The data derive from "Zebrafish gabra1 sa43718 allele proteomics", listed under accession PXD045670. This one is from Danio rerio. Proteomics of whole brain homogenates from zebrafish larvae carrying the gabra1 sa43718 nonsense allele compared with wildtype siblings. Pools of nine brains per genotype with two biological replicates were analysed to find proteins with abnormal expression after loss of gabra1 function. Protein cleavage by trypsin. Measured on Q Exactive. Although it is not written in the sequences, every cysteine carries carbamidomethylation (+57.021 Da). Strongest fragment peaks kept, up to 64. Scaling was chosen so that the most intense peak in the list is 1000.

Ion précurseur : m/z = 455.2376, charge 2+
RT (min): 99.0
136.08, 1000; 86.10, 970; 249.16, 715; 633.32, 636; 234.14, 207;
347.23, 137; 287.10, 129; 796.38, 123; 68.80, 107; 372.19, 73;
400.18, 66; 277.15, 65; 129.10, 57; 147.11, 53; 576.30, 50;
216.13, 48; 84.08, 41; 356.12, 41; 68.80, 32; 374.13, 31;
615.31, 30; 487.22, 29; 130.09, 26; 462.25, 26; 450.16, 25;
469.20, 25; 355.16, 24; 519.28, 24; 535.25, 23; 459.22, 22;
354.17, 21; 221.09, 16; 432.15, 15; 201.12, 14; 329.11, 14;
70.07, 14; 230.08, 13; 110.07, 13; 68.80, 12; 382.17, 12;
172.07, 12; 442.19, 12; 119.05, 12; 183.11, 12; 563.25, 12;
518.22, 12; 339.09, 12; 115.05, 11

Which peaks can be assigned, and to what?
K-17 immonium	84.08
L/I immonium	86.10
internal GG	115.05
y1-18	129.10
y1-17	130.09
Y immonium	136.08
y1	147.11
internal GGG	172.07
internal LS-18	183.11
internal LS	201.12
y2-18	216.13
internal YG	221.09
internal GGD	230.08
y2	234.14
a2	249.16
b2	277.15
internal GGGD	287.10
y3	347.23
y4	462.25
y5	519.28
a6	535.25
b6	563.25
y6	576.30
y7-18	615.31
y7	633.32
y8	796.38

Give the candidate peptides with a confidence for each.
LYGGGDLSK (99%)

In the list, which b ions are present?
b2 and b6.

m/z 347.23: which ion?
The signal at m/z 347.23 is annotated y3: the last 3 residues (LSK), charge 1+.

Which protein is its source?
ATP synthase-coupling factor 6, mitochondrial (atp5pf, Q6NYF7), residues 84 to 92.